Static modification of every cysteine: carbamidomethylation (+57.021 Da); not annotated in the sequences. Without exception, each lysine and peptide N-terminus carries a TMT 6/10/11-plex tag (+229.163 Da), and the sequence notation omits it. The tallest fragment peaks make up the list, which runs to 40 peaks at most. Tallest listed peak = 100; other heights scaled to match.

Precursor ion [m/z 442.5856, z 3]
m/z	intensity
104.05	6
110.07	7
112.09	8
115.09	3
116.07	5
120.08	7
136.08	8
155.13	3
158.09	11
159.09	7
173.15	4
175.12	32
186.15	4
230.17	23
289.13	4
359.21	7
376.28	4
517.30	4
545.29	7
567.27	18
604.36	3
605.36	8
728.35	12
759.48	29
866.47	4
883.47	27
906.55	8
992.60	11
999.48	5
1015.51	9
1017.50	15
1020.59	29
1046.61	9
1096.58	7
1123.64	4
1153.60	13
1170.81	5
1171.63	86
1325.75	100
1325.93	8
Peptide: GKDFNMR (confidence 98%)
PTMs: only the fixed ones
Mass error: +1.7 ppm
Explained intensity: 50%
Cleavages seen: 4 of 6
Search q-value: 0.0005
Residues whose order the peaks leave open: G1-D3
Matched peaks: parent+ (1325.75), y(1)+ (175.12), b(5)+ (1020.59), b(3)+ (759.48), cleaved tag (230.17), y(4)+ (567.27), a(5)+ (992.60), y(1)-NH3+ (158.09), b(4)+ (906.55), imm(R-NH3) (112.09), imm(F) (120.08), imm(M) (104.05), y(2)-NH3+ (289.13)

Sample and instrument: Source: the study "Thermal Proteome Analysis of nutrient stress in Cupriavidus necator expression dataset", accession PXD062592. Taxonomy: Cupriavidus necator H16. Sample details: strain: H16; material: cells. The digest was prepared with trypsin. Acquisition instrument: Q Exactive. Peaks come from MaxQuant's processed lists, in which most multiply charged fragments are given as 1+.